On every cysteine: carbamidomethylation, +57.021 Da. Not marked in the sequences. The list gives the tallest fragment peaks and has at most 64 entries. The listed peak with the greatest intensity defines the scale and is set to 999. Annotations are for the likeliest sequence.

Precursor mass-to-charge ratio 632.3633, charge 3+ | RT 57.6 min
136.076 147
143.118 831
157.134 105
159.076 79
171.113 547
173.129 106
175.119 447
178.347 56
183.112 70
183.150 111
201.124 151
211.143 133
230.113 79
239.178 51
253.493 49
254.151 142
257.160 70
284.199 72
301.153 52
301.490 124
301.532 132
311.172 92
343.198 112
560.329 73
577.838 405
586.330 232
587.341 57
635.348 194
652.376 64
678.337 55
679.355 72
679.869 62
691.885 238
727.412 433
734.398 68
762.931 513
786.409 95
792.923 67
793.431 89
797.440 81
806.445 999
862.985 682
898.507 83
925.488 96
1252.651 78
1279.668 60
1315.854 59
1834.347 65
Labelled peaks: 143.118 is a2, 159.076 is SA internal, 171.113 is b2, 173.129 is LS-CO internal, 175.119 is y1, 183.112 is LS-H2O internal, 201.124 is LS internal, 230.113 is SAA internal, 257.160 is y2-NH3, 284.199 is b3, 343.198 is LSAA internal, 577.838 is y11++, 586.330 is y6, 635.348 is y12++, 691.885 is y13++, 727.412 is y14++, 762.931 is y15++, 786.409 is y8, 797.440 is y16-H2O++, 806.445 is y16++, 862.985 is y17++, 925.488 is y9-NH3, 1252.651 is y12-NH3
Leading candidate: AVLSAALDVIRAEGPSAVR 0.99
Mods: none
Molecular formula: C82H143N25O26
Calculated monoisotopic mass: 1894.0636 Da
Explained intensity: 76%
Bonds covered: 10 of 18
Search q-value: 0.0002

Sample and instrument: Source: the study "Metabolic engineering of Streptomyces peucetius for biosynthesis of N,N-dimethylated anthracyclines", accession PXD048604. The sample derives from Streptomyces peucetius subsp. caesius. The enzyme used for digestion was trypsin. Tandem mass spectra were obtained on Q Exactive HF by means of HCD fragmentation.